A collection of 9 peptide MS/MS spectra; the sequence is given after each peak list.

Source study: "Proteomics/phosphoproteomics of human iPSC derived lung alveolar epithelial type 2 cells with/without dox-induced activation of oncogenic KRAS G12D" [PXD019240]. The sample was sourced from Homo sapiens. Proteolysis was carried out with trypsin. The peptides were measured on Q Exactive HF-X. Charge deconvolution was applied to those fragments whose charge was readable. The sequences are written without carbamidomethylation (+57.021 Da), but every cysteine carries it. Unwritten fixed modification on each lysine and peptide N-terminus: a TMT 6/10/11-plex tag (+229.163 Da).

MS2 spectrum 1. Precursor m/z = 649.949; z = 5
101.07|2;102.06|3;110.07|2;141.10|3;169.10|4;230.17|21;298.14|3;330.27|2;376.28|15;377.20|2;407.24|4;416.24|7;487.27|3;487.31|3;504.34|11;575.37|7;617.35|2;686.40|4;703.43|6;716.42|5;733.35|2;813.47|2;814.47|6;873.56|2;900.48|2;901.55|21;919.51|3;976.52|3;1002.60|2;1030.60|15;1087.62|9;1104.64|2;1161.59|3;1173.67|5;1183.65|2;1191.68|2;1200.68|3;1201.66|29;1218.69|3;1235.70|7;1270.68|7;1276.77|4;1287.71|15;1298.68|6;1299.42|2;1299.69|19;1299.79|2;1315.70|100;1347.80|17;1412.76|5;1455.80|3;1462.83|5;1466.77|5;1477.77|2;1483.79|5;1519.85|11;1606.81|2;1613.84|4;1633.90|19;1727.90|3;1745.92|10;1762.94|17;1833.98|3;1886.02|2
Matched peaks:
* 101.07 = imm Q
* 102.06 = imm E
* 141.10 = int PA-CO
* 169.10 = int PA
* 230.17 = tag ion
* 298.14 = int PAE
* 376.28 = y1
* 416.24 = b2
* 487.27 = b3
* 487.31 = y2-NH3
* 504.34 = y2
* 575.37 = y3
* 686.40 = y4-NH3
* 703.43 = y4
* 873.56 = a5
* 901.55 = b5
* 919.51 = y6
* 1002.60 = a6
* 1030.60 = b6
* 1087.62 = b7
* 1173.67 = a8
* 1183.65 = b8-H2O
* 1201.66 = b8
* 1276.77 = y7
* 1287.71 = a9
* 1298.68 = b9-NH3
* 1315.70 = b9
* 1347.80 = y8
* 1412.76 = b10
* 1455.80 = a11
* 1462.83 = y9
* 1466.77 = b11-NH3
* 1483.79 = b11
* 1519.85 = y10
* 1633.90 = y11
* 1745.92 = y12-NH3
* 1762.94 = y12
* 1833.98 = y13
Potential peptides: {"ADAGKEGNNPAENGDAKTDQAQK": "near certain, 99%"}
Matched intensity: 81%; Bonds covered: 19 of 22

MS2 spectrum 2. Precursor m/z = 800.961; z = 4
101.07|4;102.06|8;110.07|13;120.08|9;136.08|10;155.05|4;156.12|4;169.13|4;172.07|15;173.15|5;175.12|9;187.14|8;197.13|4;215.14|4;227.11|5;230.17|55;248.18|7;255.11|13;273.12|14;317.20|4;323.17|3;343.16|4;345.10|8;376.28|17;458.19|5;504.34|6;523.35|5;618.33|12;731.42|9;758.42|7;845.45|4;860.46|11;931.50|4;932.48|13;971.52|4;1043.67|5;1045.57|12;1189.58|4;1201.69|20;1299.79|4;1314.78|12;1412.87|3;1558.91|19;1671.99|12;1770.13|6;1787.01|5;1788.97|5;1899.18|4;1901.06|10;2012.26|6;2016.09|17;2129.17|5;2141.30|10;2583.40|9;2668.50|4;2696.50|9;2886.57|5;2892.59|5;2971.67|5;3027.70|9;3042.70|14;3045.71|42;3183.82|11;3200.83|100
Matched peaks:
* 101.07 = imm Q
* 102.06 = imm E
* 120.08 = imm F
* 136.08 = imm Y
* 230.17 = tag ion
* 317.20 = b1
* 376.28 = y1
* 523.35 = y2
* 618.33 = b4
* 731.42 = b5
* 860.46 = b6
* 931.50 = b7
* 1043.67 = y4
* 1189.58 = b9
* 1299.79 = y6
* 1412.87 = y7
* 1770.13 = y8
* 1788.97 = b12
* 1899.18 = y9
* 2012.26 = y10
* 2141.30 = y11
* 3200.83 = precursor
Potential peptides: {"STAELEAEELEKLQQYKFK": "near certain, 99%"}
Matched intensity: 43%; Bonds covered: 14 of 18

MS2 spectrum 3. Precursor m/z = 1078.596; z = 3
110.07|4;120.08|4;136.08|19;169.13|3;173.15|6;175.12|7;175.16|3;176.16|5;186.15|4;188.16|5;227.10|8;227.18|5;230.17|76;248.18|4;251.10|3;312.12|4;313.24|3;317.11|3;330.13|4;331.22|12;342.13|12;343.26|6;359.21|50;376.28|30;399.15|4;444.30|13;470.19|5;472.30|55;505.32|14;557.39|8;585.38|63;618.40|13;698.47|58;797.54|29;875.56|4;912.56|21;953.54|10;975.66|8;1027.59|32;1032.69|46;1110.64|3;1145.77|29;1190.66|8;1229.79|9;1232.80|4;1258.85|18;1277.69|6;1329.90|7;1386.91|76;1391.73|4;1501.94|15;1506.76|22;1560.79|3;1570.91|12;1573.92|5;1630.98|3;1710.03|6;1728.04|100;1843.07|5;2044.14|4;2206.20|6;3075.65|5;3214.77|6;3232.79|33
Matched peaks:
* 136.08 = imm Y
* 227.10 = int PE
* 227.18 = int II
* 230.17 = tag ion
* 251.10 = int YS
* 317.11 = int SND
* 330.13 = int VDD
* 331.22 = a1
* 342.13 = int DPE
* 359.21 = b1
* 376.28 = y1
* 399.15 = int PEDG
* 444.30 = a2
* 470.19 = int PEDGA
* 472.30 = b2
* 505.32 = y2
* 557.39 = a3
* 585.38 = b3
* 618.40 = y3
* 698.47 = b4
* 797.54 = b5
* 912.56 = b6
* 975.66 = y4
* 1027.59 = b7
* 1032.69 = y5
* 1145.77 = y6
* 1190.66 = b8
* 1258.85 = y7
* 1277.69 = b9
* 1329.90 = y8
* 1386.91 = y9
* 1391.73 = b10
* 1501.94 = y10
* 1506.76 = b11
* 1630.98 = y11
* 1710.03 = y12-H2O
* 1728.04 = y12
* 1843.07 = y13
* 2044.14 = y15
Potential peptides: {"EIILVDDYSNDPEDGALLGKIEK": "near certain, 99%"}
Matched intensity: 85%; Bonds covered: 22 of 22

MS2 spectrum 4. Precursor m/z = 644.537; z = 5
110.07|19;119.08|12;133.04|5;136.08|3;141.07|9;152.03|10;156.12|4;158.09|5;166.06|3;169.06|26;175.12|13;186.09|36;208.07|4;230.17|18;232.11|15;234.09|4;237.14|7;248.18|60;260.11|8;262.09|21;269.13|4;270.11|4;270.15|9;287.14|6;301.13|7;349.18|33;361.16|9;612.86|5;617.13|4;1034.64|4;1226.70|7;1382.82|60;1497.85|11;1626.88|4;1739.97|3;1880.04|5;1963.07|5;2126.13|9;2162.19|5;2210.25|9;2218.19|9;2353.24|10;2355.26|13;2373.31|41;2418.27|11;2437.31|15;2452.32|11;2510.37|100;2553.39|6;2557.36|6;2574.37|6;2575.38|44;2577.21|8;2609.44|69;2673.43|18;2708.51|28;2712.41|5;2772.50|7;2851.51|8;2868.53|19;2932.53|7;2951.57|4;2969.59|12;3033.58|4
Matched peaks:
* 110.07 = imm H
* 133.04 = imm C(cam)
* 136.08 = imm Y
* 158.09 = y1-NH3
* 175.12 = y1
* 230.17 = tag ion
* 349.18 = y3
* 1382.82 = y8
* 1497.85 = y9
* 1626.88 = y10
* 1739.97 = y11
* 1880.04 = y13-CH4SO
Potential peptides: {"GQTCVVHYTGM[+15.9949]LEDGKKFDSSR": "very likely, 90%"}
Matched intensity: 19%; Bonds covered: 6 of 21

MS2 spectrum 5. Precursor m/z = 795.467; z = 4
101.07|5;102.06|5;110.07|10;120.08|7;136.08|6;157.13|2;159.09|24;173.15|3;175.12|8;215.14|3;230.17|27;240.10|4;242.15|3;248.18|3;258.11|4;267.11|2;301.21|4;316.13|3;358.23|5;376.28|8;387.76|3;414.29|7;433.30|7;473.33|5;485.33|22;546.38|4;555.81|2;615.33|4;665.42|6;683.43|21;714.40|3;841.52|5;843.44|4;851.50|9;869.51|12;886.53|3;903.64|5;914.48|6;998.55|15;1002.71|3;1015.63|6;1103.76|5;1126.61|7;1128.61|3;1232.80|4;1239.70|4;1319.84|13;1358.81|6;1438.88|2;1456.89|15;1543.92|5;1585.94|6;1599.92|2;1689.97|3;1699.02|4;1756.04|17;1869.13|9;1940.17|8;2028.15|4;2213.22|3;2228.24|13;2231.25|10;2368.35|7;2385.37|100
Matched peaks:
* 101.07 = imm Q
* 102.06 = imm E
* 110.07 = imm H
* 159.09 = imm W
* 230.17 = tag ion
* 240.10 = int EQ-H2O
* 242.15 = int QL
* 258.11 = int EQ
* 267.11 = int EH
* 301.21 = b1
* 316.13 = int WE
* 376.28 = y1
* 414.29 = b2
* 433.30 = y2
* 485.33 = b3
* 546.38 = y3
* 665.42 = b5-H2O
* 683.43 = b5
* 841.52 = a6
* 851.50 = b6-H2O
* 869.51 = b6
* 903.64 = y4
* 998.55 = b7
* 1002.71 = y5
* 1103.76 = y6
* 1126.61 = b8
* 1232.80 = y7
* 1239.70 = b9
* 1319.84 = y8
* 1438.88 = y9-H2O
* 1456.89 = y9
* 1585.94 = y10
* 1699.02 = y11
* 1756.04 = y12
* 1869.13 = y13
* 1940.17 = y14
Potential peptides: {"ALAPTWEQLALGLEHSETVKIGK": "near certain, 99%"}
Matched intensity: 58%; Bonds covered: 21 of 22

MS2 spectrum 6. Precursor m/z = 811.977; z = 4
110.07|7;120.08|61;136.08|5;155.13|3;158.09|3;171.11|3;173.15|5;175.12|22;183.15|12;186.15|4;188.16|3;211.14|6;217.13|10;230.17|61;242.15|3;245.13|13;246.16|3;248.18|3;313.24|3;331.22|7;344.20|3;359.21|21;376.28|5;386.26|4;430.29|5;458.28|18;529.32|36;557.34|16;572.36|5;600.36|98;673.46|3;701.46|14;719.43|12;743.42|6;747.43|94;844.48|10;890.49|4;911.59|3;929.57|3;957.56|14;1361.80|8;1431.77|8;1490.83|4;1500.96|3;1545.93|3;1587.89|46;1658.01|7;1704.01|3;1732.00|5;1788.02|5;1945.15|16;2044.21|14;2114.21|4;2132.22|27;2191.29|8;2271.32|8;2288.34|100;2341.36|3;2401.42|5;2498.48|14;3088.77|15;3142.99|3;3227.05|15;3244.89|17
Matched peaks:
* 120.08 = imm F
* 158.09 = y1-NH3
* 171.11 = int VA
* 175.12 = y1
* 183.15 = int PL-CO
* 211.14 = int PL
* 217.13 = int FP-CO
* 230.17 = tag ion
* 242.15 = int VAA
* 245.13 = int FP
* 246.16 = y2
* 331.22 = a1
* 344.20 = int PFV
* 359.21 = b1
* 430.29 = a2
* 458.28 = b2
* 529.32 = b3
* 557.34 = y5
* 572.36 = a4
* 600.36 = b4
* 701.46 = int PFVK
* 719.43 = a5
* 743.42 = y6
* 747.43 = b5
* 844.48 = b6
* 890.49 = y7
* 911.59 = int PLPFVK
* 929.57 = a7
* 957.56 = b7
* 1361.80 = y9
* 1490.83 = y10
* 1587.89 = y11
* 1658.01 = b11
* 1945.15 = y12
* 2044.21 = y13
* 2191.29 = y14
* 2271.32 = y15-NH3
* 2288.34 = y15
* 2401.42 = y16
* 2498.48 = y17
* 3244.89 = precursor
Potential peptides: {"EVAAFPLPFVKPENKFWPTIAR": "near certain, 99%"}
Matched intensity: 86%; Bonds covered: 18 of 21

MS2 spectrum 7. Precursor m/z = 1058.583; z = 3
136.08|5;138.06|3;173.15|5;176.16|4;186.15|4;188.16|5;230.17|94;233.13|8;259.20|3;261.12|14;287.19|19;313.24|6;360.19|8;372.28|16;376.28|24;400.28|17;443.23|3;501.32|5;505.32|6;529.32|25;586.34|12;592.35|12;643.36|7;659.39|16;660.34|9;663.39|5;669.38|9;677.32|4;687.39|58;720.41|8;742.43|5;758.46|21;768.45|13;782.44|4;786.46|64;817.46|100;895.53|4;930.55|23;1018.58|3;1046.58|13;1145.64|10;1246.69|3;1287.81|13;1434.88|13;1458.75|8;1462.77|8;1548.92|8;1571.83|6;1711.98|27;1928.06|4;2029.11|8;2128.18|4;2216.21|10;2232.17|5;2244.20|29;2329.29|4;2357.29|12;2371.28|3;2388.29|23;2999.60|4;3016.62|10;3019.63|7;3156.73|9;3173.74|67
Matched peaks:
* 136.08 = imm Y
* 230.17 = tag ion
* 233.13 = int PY-CO
* 259.20 = a1
* 261.12 = int PY
* 287.19 = b1
* 360.19 = int VPY
* 372.28 = a2
* 376.28 = y1
* 400.28 = b2
* 501.32 = a3
* 505.32 = y2
* 529.32 = b3
* 586.34 = b4
* 592.35 = y3
* 659.39 = a5
* 663.39 = y4
* 669.38 = b5-H2O
* 677.32 = int PYVTTD
* 687.39 = b5
* 720.41 = y5
* 758.46 = a6
* 768.45 = b6-H2O
* 782.44 = int YNFK
* 786.46 = b6
* 817.46 = y6
* 930.55 = y7
* 1018.58 = a8
* 1046.58 = b8
* 1145.64 = b9
* 1246.69 = b10
* 1287.81 = y8
* 1434.88 = y9
* 1462.77 = b12
* 1548.92 = y10
* 1711.98 = y11
* 1928.06 = y13
* 2029.11 = y14
* 2128.18 = y15
* 2216.21 = a16
* 2244.20 = b16
* 2329.29 = a17
* 2357.29 = b17
* 2371.28 = y17-NH3
* 2388.29 = y17
* 3173.74 = precursor
Potential peptides: {"GIEGTVPYVTTDYNFKLPGASEK": "near certain, 99%"}
Matched intensity: 89%; Bonds covered: 20 of 22

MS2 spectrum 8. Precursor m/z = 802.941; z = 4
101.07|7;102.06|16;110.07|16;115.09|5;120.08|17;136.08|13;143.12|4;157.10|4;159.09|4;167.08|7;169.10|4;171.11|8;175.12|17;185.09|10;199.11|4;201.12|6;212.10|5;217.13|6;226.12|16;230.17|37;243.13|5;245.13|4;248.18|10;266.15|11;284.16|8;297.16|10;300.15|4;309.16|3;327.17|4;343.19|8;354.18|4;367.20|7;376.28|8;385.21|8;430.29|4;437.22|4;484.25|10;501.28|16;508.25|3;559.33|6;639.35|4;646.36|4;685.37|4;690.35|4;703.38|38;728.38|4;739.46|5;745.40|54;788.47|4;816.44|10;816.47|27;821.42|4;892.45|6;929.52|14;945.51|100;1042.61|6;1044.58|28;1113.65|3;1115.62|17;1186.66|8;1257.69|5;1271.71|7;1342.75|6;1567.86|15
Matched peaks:
* 101.07 = imm Q
* 102.06 = imm E
* 120.08 = imm F
* 143.12 = int GL-CO
* 157.10 = int PS-CO
* 167.08 = int PS-H2O
* 169.10 = int AP
* 171.11 = int GL
* 175.12 = y1
* 185.09 = int PS
* 199.11 = int TP
* 201.12 = int VT
* 217.13 = int PF-CO
* 226.12 = int PQ
* 230.17 = tag ion
* 243.13 = int LE
* 245.13 = int PF
* 266.15 = int PSV-H2O
* 284.16 = int PSV
* 297.16 = int PQA
* 300.15 = int GLE
* 309.16 = int TPQ-H2O
* 327.17 = int TPQ
* 354.18 = int PQAG
* 385.21 = int PSVT
* 430.29 = b2
* 484.25 = y4-NH3
* 501.28 = y4
* 559.33 = b3
* 646.36 = b4
* 685.37 = b5-H2O
* 703.38 = b5
* 728.38 = y6-NH3
* 745.40 = y6
* 788.47 = a6
* 816.44 = y7
* 816.47 = b6
* 929.52 = y8
* 945.51 = b7
* 1042.61 = y9
* 1044.58 = b8
* 1113.65 = y10
* 1115.62 = b9
* 1186.66 = b10
* 1257.69 = b11
* 1271.71 = y12
* 1342.75 = y13
* 1567.86 = y15
Potential peptides: {"TVESGLEVAAAPSVTPQAGTALLAPFPTQR": "near certain, 99%"}
Matched intensity: 85%; Bonds covered: 20 of 29

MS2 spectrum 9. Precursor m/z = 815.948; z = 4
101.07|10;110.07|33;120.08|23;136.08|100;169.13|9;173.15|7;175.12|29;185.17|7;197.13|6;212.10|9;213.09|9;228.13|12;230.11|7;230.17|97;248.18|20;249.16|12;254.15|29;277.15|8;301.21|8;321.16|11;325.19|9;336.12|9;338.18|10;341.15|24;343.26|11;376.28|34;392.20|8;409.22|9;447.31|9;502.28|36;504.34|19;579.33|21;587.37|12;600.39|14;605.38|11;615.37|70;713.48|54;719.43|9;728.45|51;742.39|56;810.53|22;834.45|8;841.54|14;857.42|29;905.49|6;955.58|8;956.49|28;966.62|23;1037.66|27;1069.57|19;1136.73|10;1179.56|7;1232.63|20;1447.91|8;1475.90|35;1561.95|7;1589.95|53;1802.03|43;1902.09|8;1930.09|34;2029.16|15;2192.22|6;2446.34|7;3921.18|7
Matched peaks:
* 101.07 = imm Q
* 136.08 = imm Y
* 175.12 = y1
* 212.10 = int NP
* 213.09 = int PD
* 228.13 = int NL
* 230.17 = tag ion
* 249.16 = int YL-CO
* 277.15 = int YL
* 301.21 = b1
* 321.16 = y2-NH3
* 336.12 = int DYG
* 338.18 = y2
* 341.15 = int PDQ
* 392.20 = y3-NH3
* 409.22 = y3
* 502.28 = b3
* 579.33 = y5
* 587.37 = a4
* 615.37 = b4
* 728.45 = b5
* 742.39 = y6
* 841.54 = b6
* 857.42 = y7
* 955.58 = b7
* 956.49 = y8
* 1069.57 = y9
* 1232.63 = y10
* 1447.91 = a9
* 1475.90 = b9
* 1561.95 = a10
* 1589.95 = b10
* 1802.03 = b12
* 1902.09 = a13
* 1930.09 = b13
* 2029.16 = b14
* 2192.22 = b15
Potential peptides: {"ASNLLLNYKNPDQVYLVDYGLAYR": "near certain, 99%"}
Matched intensity: 69%; Bonds covered: 19 of 23